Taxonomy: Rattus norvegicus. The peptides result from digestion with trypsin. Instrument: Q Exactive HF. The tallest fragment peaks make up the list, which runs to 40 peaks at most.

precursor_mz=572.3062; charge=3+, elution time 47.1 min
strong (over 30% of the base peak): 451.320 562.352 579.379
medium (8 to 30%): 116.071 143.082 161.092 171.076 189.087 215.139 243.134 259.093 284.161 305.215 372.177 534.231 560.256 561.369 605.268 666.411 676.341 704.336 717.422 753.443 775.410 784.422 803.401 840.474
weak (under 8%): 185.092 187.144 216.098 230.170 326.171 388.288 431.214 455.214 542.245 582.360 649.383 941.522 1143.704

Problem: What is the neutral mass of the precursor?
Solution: 1713.897 Da, i.e. (m/z − 1.00728) × 3.

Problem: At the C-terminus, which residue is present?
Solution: K, that is, lysine.

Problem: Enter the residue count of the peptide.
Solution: 13 residues long.

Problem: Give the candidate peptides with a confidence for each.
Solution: {"STIEEITTSSSQK[TMTpro]": "99%"}

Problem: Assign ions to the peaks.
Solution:
- y1, 451.320
- y2, 579.379
- y3, 666.411
- y4, 753.443
- y5, 840.474
- y6, 941.522
- b2, 189.087
- b4, 431.214
- b5, 560.256
- y2-H2O, 561.369
- y2-NH3, 562.352
- y3-NH3, 649.383
- b2-H2O, 171.076
- b3-H2O, 284.161
- b5-H2O, 542.245
- a2, 161.092
- internal TI-CO, 187.144
- internal TI, 215.139
- internal SQ, 216.098
- internal IE, 243.134
- internal EE, 259.093
- internal IEE, 372.177
- whole tag, 305.215